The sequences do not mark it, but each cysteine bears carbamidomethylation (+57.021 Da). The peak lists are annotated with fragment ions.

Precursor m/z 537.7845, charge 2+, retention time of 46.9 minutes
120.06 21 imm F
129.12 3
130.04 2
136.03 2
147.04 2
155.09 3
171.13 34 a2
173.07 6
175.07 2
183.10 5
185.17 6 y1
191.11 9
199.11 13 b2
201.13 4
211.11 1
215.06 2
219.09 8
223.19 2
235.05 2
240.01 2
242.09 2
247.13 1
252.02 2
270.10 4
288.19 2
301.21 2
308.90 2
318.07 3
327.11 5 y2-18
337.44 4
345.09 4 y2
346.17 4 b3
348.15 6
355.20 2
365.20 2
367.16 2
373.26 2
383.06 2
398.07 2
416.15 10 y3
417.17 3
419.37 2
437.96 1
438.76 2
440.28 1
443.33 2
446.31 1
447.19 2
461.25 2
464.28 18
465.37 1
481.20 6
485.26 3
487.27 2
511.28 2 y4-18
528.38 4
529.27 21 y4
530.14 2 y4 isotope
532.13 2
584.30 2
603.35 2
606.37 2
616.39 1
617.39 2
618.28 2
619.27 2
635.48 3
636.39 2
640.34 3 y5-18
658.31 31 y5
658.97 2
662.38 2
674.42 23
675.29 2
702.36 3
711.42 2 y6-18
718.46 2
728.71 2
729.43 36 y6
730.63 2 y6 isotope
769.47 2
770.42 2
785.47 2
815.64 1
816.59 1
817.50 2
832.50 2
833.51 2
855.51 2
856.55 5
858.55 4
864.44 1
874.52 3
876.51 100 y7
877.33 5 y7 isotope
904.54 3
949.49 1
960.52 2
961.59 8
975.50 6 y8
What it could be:
- VVFAELACR(+10) (99%)
Formula: C41[13C]6H77N9[15N]4O13S
Mass error: -2.1 ppm
Matched intensity: 56%
Bonds covered: 8 of 8
Source protein: ATP-binding cassette sub-family F member 1 (ABCF1, Q8NE71)
Residues: 751-759
Neutral mass: 1073.554 Da
Order not shown by the fragments: none

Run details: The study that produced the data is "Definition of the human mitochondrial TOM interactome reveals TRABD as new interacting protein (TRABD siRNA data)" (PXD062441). The sample was obtained from Homo sapiens. Recorded for this sample: strain: HEK293 Flp-In T-REx; material: whole cell lysate; medium: SILAC DMEM high glucose with 10% dialyzed FBS; time: 72 h after siRNA transfection; silac mix: TRABD siRNA versus non-targeting siRNA. Digestion of the proteins employed trypsin. Instrument = Orbitrap Ascend; fragmentation = HCD. Fragment tolerance: 0.5 m/z.